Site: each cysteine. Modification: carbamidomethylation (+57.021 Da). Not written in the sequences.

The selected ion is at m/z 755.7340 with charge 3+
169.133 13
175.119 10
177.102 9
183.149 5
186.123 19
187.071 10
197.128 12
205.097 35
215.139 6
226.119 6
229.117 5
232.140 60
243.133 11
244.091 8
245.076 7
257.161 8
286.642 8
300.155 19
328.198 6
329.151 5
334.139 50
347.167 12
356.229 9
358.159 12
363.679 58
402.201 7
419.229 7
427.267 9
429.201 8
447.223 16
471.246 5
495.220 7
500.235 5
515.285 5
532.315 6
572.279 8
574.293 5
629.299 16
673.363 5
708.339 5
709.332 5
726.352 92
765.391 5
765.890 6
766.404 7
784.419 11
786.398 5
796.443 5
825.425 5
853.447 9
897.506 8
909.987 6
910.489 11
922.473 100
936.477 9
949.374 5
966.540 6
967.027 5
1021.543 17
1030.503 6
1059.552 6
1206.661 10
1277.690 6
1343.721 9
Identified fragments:
175.12,y1
232.14,y2
347.17,y3
572.28,y5
286.64,y5^2+
629.30,y6
726.35,y7
363.68,y7^2+
825.43,y8
922.47,y9
1021.54,y10
1206.66,y12
1277.69,y13
853.45,y17^2+
909.99,y18^2+
205.10,b2
334.14,b3
447.22,b4
1343.72,b13
709.33,y7-NH3
177.10,a2
419.23,a4
169.13,internal VP-CO
186.12,internal GK
187.07,internal GE
197.13,internal VP
215.14,internal EL-CO
226.12,internal PQ
229.12,internal LD
243.13,internal EL
244.09,internal QN(deam)
245.08,internal DE
257.16,internal AGK
300.16,internal GEL
328.20,internal AAGK
356.23,internal AGKV
358.16,internal LDE
429.20,internal DELA
471.25,internal ELLD
495.22,internal PGPQN(deam)
910.49,y18^2+ M+1
Shortlist:
1. FGELLDELAAGKVPVPGPQN(deam)GR - 99%
Modified residues: deamidation on N20 | Theoretical neutral mass: 2264.1801 Da | Error: +0.0 ppm | Explained intensity: 84% | Source protein: NADH:ubiquinone oxidoreductase 41 kD complex I subunit (nuoE, Q5LPR9) | Protein positions: 162-183 | Organism: Ruegeria pomeroyi | Precursor neutral mass: 2264.180 Da | Order taken from the database: F1-G2, D6-A9, G11-K12, P18-Q19

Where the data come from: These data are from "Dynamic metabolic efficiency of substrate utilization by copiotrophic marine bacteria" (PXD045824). Species listed for the study: Alteromonas macleodii and Ruegeria pomeroyi DSS-3. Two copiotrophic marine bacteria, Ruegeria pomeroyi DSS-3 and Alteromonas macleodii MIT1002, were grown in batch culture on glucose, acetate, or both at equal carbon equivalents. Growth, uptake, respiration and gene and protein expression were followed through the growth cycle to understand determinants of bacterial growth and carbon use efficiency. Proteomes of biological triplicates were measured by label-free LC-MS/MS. Enzyme: trypsin. The peptides were measured on Orbitrap Fusion.